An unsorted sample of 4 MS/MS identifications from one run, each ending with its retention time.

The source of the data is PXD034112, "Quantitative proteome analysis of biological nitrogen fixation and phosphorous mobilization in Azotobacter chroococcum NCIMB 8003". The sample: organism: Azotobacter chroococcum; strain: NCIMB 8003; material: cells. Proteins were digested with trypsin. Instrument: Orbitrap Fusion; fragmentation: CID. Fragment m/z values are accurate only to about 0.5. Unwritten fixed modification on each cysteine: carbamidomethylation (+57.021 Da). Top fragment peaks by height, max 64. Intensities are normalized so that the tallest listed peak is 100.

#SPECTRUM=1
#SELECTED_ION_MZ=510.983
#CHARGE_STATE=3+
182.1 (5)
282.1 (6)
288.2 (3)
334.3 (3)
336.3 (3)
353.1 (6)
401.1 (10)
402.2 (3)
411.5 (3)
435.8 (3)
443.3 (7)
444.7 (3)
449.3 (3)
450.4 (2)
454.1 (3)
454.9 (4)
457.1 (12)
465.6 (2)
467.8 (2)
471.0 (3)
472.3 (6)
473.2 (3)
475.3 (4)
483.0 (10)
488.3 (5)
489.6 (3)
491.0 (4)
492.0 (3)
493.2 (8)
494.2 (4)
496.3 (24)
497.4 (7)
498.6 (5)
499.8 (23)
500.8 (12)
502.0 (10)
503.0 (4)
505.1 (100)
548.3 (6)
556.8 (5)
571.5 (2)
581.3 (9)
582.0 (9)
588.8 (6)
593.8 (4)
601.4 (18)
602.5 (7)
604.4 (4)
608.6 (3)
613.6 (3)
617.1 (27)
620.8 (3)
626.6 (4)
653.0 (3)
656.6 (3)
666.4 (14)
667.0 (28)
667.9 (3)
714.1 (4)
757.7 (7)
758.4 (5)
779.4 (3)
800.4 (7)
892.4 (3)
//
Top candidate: QAVAYRQISLLLR, confident, 99%
Peak annotations: y_2 at 288.2; y_3 or b_7-NH3++ at 401.1; b_8-H2O++ or b_8-NH3++ at 457.1; y_4-H2O at 496.3; y_8++ at 499.8; prec-H2O+++ at 505.1; y_9++ at 581.3; y_5 at 601.4; y_5 13C at 602.5; y_10++ at 617.1; y_11++ at 666.4
tR = 57.1 min

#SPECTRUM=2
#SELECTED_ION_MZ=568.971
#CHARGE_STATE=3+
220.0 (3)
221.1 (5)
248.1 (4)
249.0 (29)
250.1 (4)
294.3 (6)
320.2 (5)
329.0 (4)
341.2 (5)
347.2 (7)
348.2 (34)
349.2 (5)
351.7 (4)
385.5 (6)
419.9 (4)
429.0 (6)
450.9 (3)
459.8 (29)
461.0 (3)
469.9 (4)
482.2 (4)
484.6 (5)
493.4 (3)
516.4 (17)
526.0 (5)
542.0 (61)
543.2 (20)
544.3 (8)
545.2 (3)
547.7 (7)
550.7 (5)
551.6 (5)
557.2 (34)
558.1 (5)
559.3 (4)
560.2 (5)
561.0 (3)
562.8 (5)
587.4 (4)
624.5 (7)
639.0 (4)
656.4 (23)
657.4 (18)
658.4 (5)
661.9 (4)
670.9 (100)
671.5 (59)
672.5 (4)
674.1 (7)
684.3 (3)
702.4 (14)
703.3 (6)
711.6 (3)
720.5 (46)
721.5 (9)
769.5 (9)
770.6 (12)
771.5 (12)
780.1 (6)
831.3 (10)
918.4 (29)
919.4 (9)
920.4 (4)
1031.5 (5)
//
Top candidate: QHVPVLISEDM[Oxidation]VGHK, confident, 99%
Peak annotations: b_2-H2O at 248.1; b_2-NH3 at 249.0; y_3 at 341.2; b_3-H2O at 347.2; b_3-NH3 at 348.2; y_8++ at 459.8; y_9++ at 516.4; y_5 at 587.4; b_6-H2O at 656.4; y_12++ at 670.9; y_6-H2O at 684.3; y_6 or b_13-H2O++ at 702.4; y_13++ at 720.5; b_7-H2O at 769.5; y_7 at 831.3; y_8 at 918.4; y_8 13C at 919.4; y_9 at 1031.5
tR = 36.9 min

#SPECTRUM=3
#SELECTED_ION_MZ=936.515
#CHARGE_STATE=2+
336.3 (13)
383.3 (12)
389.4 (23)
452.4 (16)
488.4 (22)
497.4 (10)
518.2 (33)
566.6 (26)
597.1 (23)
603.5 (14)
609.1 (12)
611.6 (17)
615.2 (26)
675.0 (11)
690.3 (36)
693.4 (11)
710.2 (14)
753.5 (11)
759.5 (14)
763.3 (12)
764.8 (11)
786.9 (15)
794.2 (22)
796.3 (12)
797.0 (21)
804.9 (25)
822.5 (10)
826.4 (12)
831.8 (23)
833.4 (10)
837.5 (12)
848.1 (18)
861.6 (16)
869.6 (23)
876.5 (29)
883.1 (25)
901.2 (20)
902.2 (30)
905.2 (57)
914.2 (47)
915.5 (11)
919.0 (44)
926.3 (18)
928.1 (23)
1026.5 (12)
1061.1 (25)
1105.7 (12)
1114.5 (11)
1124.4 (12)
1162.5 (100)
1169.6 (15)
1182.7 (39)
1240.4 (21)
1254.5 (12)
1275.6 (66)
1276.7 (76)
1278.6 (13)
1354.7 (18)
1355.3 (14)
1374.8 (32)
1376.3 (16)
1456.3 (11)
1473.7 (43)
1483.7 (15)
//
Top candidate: GKNVVVLGTQWGDEGKGK, confident, 99%
Peak annotations: y_4 at 389.4; y_5 at 518.2; y_7 at 690.3; b_7-NH3 at 693.4; y_15++ at 786.9; y_8 at 876.5; y_11 at 1162.5; b_11 at 1182.7; y_12 at 1275.6; b_13 at 1354.7; y_13 at 1374.8; y_14 at 1473.7; b_14 at 1483.7
tR = 38.7 min

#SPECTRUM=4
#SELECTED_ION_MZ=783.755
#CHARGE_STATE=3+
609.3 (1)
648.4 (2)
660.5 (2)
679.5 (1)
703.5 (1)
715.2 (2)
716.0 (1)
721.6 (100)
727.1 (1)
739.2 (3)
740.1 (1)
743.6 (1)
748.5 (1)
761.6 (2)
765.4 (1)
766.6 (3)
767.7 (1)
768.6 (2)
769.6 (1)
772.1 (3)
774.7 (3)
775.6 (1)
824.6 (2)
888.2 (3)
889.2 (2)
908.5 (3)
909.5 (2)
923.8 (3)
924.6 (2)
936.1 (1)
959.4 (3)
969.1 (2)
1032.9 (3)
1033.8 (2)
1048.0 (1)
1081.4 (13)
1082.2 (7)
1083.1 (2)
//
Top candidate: STPFAAQVAAERAGQAALEYGLK, confident, 99%
Peak annotations: y_14++ at 739.2; y_15++ at 774.7; y_17++ at 888.2; y_18++ at 923.8; y_20++ at 1032.9; y_21++ at 1081.4
tR = 68.2 min